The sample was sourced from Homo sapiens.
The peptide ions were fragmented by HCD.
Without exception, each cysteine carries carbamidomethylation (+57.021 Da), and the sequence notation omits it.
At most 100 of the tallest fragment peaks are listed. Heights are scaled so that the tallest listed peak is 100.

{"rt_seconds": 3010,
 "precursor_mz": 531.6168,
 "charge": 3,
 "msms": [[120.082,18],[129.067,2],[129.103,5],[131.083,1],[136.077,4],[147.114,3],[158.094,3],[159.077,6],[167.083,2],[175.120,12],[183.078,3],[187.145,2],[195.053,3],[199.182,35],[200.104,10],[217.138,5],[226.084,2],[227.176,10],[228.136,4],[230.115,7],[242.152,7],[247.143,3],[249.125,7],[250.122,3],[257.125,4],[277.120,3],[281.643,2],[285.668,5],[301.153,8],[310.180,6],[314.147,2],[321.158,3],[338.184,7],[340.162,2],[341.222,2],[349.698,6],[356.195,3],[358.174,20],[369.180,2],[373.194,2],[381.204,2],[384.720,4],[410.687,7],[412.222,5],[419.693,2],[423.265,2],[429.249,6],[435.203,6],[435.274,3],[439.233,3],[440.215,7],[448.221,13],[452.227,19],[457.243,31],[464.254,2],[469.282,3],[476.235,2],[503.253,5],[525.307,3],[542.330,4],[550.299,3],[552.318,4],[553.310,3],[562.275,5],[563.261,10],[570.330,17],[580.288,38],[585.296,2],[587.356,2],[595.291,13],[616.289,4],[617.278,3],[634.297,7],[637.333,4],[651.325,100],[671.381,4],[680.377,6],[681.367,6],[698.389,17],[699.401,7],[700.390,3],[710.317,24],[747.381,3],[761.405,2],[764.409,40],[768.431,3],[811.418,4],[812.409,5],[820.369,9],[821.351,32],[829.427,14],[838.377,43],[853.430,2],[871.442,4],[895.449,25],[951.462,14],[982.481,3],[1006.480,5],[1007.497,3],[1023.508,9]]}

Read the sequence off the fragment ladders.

With a charge of 3+, the precursor at m/z 531.6168 amounts to 1591.829 Da as a neutral molecule.

y series, read from the C-terminus, starting from water plus a proton (19.018):
y1 175.120: +156.102 = R
y2 338.184: +163.064 = Y
y3 452.227: +114.043 = N
y4 580.288: +128.061 = Q
y5 651.325: +71.037 = A
y6 764.409: +113.084 = L/I
y7 895.449: +131.040 = M
y8 1023.508: +128.059 = Q
From the end of the y ladder to the whole peptide (MH+): 569.33 = a gap that this step does not resolve

b ions read from the N-terminal end; the starting point is a proton (1.007):
b2 159.077: +158.070 = a gap that fits A + S, or G + T (order open)
b3 230.115: +71.038 = A
b4 358.174: +128.059 = Q
b5 457.243: +99.069 = V
b6 570.330: +113.087 = L/I
b7 698.389: +128.059 = Q
b8 829.427: +131.038 = M

From these steps alone: <gap 158.070>AQVLQMLAQNYR. Any L could be I.

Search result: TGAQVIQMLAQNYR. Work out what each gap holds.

158.070 = TG (calculated 158.069)
The whole peptide comes to 1591.814 Da, against 1591.829 measured.

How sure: secure, 99%
Peak identities: GA internal = 129.067, a(2) = 131.083, imm Y = 136.077, y(1)-17 = 158.094, b(2) = 159.077, y(1) = 175.120, AQ internal = 200.104, QV internal = 228.136, b(3) = 230.115, IQ internal = 242.152, GAQ internal = 257.125, AQN internal = 314.147, y(2)-17 = 321.158, y(2) = 338.184, b(4)-18 = 340.162, QVI internal = 341.222, GAQV internal = 356.195, b(4) = 358.174, IQM internal = 373.194, a(5) = 429.249, y(3)-17 = 435.203, b(5)-18 = 439.233, b(5)-17 = 440.215, y(3) = 452.227, b(5) = 457.243, QVIQ internal = 469.282, a(6) = 542.330, b(6)-18 = 552.318, y(4)-18 = 562.275, y(4)-17 = 563.261, b(6) = 570.330, y(4) = 580.288, y(5)-17 = 634.297, y(5) = 651.325, b(7)-18 = 680.377, b(7) = 698.389, y(6)-17 = 747.381, y(6) = 764.409, b(8)-18 = 811.418, b(8)-17 = 812.409, b(8) = 829.427, y(7) = 895.449, y(8)-17 = 1006.480, y(8) = 1023.508